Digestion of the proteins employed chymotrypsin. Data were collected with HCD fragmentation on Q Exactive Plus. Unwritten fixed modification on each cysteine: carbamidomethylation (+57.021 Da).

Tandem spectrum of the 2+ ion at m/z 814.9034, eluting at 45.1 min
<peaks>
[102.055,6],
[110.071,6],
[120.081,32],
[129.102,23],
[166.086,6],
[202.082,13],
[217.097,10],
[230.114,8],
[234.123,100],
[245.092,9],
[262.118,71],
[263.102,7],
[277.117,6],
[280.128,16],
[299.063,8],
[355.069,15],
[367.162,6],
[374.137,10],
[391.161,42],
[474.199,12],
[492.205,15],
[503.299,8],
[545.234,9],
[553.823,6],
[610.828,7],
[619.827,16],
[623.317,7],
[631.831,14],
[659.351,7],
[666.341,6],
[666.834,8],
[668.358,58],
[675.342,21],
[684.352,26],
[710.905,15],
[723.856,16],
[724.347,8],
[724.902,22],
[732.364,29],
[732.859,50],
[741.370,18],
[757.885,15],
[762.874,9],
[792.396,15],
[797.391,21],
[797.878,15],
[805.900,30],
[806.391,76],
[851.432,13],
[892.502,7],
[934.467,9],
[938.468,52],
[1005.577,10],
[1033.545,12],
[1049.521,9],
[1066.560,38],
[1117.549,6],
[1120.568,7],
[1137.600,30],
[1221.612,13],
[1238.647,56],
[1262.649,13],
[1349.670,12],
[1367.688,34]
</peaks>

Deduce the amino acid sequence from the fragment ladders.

Precursor m/z 814.9034, charge 2+, neutral mass 1627.792 Da.

y ladder, read from the C-terminal end, beginning with water plus a proton (19.018):
y1 166.086: +147.068 = F
y2 280.128: +114.042 = N
y3 367.162: +87.034 = S
y? 851.432: +484.270 = a gap that this step does not resolve
y? 938.468: +87.036 = S
y? 1066.560: +128.092 = K
y? 1137.600: +71.040 = A
y? 1238.647: +101.047 = T
y? 1367.688: +129.041 = E
Mass difference, last y ion to MH+: 261.11 = a gap, perhaps F + N

b fragments, read from the N-terminus, starting with one proton (1.007):
b2 262.118: +261.111 = a gap, perhaps F + N
b3 391.161: +129.043 = E
b4 492.205: +101.044 = T
b? 934.467: +442.262 = a gap that this step does not resolve
b? 1033.545: +99.078 = V
b? 1262.649: +229.104 = a gap, perhaps Q + T
b? 1349.670: +87.021 = S
MH+ - H2O - last b ion: 261.12 = a gap, perhaps F + N

The complement of y 851.432 lies 156.09 from b 934.467: R

So far the sequence reads [261.111]ETAKSRV[229.104]SNF, with masses in place of the unread parts.

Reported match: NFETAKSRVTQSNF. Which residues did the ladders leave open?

NF weighs 261.111, for the gap of 261.111.
TQ weighs 229.106, for the gap of 229.104.
Its calculated mass is 1627.795 Da, and the precursor gives 1627.792.

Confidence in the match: almost certain
Peaks accounted for:
234.123 a2
806.391 parent-NH3^2
262.118 b2
1238.647 y11
938.468 y8
391.161 b3
1066.560 y9
1367.688 y12
120.081 imm(F)
1137.600 y10
805.900 parent-H2O^2
732.364 b13^2
684.352 y12^2
675.342 b12^2
723.856 b13-NH3^2
619.827 y11^2
280.128 y2
492.205 b4
757.885 y13^2
631.831 b11^2
1262.649 b11
851.432 y7
202.082 int. SN
1221.612 y11-NH3
1033.545 b9
474.199 b4-H2O
1349.670 b12
374.137 b3-NH3
245.092 b2-NH3
545.234 b5-H2O
934.467 b8
230.114 int. TQ
666.834 b12-NH3^2
623.317 b11-NH3^2
263.102 y2-NH3
610.828 y11-H2O^2
1120.568 y10-NH3
102.055 imm(E)
277.117 int. FE
666.341 b12-H2O^2
367.162 y3
166.086 y1